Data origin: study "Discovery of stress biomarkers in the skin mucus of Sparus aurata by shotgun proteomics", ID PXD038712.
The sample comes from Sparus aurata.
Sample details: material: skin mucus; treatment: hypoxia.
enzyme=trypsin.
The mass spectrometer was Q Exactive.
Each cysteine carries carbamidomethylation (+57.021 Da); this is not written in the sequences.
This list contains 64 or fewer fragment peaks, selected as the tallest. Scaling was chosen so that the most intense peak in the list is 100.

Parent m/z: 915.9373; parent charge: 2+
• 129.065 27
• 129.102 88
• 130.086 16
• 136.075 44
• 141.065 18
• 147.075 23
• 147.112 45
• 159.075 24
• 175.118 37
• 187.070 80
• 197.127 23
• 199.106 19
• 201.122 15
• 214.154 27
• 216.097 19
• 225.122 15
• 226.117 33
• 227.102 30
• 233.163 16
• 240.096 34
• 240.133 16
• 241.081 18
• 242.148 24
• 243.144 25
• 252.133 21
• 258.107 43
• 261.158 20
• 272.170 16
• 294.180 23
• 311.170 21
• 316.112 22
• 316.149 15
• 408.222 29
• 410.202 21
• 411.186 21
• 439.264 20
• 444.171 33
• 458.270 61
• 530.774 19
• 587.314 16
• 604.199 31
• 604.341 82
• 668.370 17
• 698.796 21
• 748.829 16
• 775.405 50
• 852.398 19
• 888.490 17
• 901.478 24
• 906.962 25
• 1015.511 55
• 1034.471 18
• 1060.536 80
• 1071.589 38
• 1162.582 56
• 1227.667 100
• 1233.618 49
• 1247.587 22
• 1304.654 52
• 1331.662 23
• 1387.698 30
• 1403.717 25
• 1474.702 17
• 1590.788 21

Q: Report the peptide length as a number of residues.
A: 16 residues long.

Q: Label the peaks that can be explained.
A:
- 294.180: y2 +KF
- 408.222: y3 +N
- 604.341: y5 +PV
- 775.405: y7 +GN
- 888.490: y8 +I
- 1227.667: y11 +PEL
- 1387.698: y12 +C
- 187.070: b2 +GE
- 316.112: b3 +E
- 444.171: b4 +Q
- 604.199: b5 +C
- 587.314: y5-NH3
- 159.075: a2
- 311.170: internal NPV
- 439.264: internal PVNK

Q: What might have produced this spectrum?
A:
1. GEEQCPELIGNPVNKF, probability 0.99

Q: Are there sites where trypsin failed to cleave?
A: 1 (after K15).

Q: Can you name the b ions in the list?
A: b2, b3, b4 and b5.

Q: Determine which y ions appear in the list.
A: y2, y3, y5, y7, y8, y11 and y12.

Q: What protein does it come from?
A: Glutamate--cysteine ligase (GCLC, A0A671YMF6), residues 608 to 623.